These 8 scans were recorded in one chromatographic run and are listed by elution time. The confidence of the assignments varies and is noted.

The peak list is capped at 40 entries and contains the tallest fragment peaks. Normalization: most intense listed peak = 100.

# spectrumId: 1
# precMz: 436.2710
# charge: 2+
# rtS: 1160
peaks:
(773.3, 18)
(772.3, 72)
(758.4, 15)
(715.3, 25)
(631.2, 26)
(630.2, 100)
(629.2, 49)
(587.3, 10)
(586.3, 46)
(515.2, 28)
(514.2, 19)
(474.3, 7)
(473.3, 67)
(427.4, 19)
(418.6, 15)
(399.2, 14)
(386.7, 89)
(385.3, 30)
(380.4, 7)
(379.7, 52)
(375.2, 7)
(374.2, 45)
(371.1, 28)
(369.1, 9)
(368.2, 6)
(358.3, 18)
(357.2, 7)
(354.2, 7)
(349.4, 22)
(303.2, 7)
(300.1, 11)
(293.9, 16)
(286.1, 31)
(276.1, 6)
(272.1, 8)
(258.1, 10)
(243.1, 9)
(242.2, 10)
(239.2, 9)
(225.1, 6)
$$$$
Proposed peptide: VGELVAKR (high)
Fragment ions:
258.1  a3
286.1  b3
293.9  y5²⁺
303.2  y2
349.4  b7²⁺ or y6-H2O²⁺
357.2  y3-NH3
358.3  y6²⁺
374.2  y3
375.2  y3 iso1
386.7  y7²⁺
399.2  b4
427.4  p-H2O²⁺
473.3  y4
474.3  y4 iso1
586.3  y5
587.3  y5 iso1
715.3  y6
772.3  y7
773.3  y7 iso1

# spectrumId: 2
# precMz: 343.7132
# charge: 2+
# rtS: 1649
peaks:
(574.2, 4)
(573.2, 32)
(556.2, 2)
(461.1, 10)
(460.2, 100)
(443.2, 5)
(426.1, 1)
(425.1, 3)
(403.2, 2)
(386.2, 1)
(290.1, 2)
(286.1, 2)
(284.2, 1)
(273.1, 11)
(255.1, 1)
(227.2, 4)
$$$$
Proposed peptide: LGLAANK (low); LLGAANK (very low)
Two adjacent residues could be the other way round.
Fragment ions for the first candidate:
403.2  y4
573.2  y6
574.2  y6 iso1

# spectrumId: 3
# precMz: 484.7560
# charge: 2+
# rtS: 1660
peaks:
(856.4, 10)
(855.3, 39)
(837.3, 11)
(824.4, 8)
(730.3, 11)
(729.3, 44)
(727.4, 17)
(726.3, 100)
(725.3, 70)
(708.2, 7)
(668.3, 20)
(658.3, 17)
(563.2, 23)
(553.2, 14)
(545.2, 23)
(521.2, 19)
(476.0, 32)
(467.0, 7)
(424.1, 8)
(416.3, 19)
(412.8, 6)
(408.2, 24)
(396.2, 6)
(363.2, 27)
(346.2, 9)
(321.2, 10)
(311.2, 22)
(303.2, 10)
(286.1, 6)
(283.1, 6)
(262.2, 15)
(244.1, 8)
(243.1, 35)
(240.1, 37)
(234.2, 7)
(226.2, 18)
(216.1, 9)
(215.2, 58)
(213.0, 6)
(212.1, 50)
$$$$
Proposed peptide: GSVGFISSSK (high)
Fragment ions:
226.2  b3-H2O
234.2  y2
283.1  b4-H2O
321.2  y3
363.2  y7²⁺
408.2  y4
412.8  y8²⁺
476.0  p-H2O²⁺
521.2  y5
668.3  y6
708.2  y7-NH3
725.3  y7
824.4  y8

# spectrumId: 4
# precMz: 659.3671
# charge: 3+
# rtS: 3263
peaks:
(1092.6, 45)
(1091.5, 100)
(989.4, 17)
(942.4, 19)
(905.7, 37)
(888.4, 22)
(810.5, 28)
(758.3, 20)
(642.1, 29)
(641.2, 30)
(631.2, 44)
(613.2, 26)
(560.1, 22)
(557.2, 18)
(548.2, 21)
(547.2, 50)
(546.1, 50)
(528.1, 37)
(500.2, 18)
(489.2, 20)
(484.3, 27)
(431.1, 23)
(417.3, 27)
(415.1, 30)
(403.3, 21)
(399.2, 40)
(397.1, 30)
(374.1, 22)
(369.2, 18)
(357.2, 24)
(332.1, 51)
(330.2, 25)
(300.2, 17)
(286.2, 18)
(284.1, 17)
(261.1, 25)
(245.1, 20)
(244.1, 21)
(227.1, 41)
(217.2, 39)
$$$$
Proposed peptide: AGDIFQGVLSQKFEVPIK (low)
Fragment ions:
244.1  b3
357.2  y3 or b4
397.1  y10³⁺
810.5  y14²⁺ or b15²⁺

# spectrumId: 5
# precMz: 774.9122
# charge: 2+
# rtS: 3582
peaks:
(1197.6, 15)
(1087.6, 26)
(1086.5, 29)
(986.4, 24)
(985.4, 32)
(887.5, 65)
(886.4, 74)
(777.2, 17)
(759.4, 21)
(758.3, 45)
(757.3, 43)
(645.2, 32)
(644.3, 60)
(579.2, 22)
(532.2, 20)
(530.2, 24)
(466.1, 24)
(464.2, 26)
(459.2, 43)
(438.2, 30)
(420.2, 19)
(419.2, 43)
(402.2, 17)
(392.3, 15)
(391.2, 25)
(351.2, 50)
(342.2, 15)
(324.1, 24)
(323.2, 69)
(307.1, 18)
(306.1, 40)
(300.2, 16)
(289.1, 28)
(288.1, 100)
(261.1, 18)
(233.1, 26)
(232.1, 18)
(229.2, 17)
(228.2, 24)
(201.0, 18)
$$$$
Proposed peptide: unidentified

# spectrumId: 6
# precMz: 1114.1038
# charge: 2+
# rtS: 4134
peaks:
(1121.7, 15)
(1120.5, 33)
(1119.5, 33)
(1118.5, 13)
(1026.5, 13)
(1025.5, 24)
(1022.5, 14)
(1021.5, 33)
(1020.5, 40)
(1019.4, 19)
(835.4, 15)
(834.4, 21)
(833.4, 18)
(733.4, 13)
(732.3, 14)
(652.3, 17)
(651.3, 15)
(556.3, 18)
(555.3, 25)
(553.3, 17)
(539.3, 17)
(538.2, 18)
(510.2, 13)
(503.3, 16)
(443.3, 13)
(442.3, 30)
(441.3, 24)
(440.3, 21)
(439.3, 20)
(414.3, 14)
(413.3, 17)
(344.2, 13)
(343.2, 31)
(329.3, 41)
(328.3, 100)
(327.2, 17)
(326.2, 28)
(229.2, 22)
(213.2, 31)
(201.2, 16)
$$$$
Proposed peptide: unassigned

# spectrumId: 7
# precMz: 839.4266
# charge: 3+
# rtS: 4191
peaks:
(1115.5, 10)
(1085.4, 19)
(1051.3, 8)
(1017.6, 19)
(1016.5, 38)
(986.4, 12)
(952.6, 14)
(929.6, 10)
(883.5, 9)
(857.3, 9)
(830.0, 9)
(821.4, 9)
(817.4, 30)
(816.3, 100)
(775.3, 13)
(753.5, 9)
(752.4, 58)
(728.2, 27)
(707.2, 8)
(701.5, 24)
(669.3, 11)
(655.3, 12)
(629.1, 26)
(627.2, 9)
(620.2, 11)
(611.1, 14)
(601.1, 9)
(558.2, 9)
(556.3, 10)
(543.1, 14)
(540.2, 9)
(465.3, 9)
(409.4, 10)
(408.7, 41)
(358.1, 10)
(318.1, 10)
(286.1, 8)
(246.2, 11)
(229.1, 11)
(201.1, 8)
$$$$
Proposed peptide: HFATRMMNKFHDDINDILGIK (low)
Fragment ions:
229.1  b4²⁺
558.2  y10²⁺
627.2  y11²⁺
701.5  b11²⁺
816.3  b13²⁺
821.4  y14²⁺
857.3  b7-H2O
952.6  y16²⁺
1115.5  y10

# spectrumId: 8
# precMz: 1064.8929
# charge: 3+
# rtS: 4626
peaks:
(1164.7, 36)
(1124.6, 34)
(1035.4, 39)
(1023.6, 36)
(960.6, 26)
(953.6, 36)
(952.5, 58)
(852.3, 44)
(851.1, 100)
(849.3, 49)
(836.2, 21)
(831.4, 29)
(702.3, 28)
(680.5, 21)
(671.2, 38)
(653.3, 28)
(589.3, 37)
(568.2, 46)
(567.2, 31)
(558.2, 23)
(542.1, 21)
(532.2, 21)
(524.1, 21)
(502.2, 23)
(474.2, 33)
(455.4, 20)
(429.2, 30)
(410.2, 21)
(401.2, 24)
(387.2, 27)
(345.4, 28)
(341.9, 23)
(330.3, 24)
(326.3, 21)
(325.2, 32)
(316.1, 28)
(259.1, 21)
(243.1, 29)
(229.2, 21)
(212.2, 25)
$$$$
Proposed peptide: ISEVLELPNLIEIQTSSYQWFLDEGLR (fairly high)
Fragment ions:
401.2  a4
429.2  b4
474.2  y4
542.1  b5
589.3  y5
653.3  b6-H2O
671.2  b6
702.3  y6
831.4  y7-H2O
849.3  y7
1035.4  y8

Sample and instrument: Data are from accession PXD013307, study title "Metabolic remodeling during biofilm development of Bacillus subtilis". The sample was sourced from Bacillus subtilis subsp. subtilis NCIB 3610 = ATCC 6051 = DSM 10. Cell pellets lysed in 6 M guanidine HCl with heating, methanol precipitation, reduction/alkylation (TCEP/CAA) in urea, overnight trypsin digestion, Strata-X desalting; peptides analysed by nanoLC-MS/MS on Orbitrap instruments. Sample details: strain: NCIB 3610; material: pellicle biofilm cells; time: 28 h. The proteins were cleaved with trypsin. Fragmentation technique: HCD. Fragment masses are of low resolution, good to about 0.5 m/z.